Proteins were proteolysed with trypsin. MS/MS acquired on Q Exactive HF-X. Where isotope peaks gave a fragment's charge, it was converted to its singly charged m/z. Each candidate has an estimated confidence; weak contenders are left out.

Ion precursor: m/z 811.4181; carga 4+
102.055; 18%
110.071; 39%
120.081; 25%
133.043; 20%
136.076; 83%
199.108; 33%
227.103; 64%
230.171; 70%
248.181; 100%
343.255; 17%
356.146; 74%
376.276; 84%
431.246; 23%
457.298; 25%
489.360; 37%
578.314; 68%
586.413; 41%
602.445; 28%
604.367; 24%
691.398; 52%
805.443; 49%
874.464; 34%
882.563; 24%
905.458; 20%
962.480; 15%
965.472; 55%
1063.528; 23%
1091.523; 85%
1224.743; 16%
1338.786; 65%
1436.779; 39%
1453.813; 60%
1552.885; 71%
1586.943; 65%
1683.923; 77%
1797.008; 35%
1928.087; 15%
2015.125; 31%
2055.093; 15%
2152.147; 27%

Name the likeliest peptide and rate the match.
1. (tmt)-LNFN(deam)GEGEPEELMVDNWRPAQPLK(tmt) (confidence 0.95)

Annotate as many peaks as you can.
102.055,imm E
120.081,imm F
199.108,internal EP-CO
227.103,internal EP
230.171,whole tag
343.255,b1
356.146,internal EPE
376.276,y1
457.298,b2
489.360,y2
586.413,y3
604.367,b3
882.563,y6
905.458,b6
962.480,b7
1063.528,a8
1091.523,b8
1224.743,y8
1338.786,y9
1436.779,y10-NH3
1453.813,y10
1552.885,y11
1683.923,y12
1797.008,y13
2055.093,y15
2152.147,y16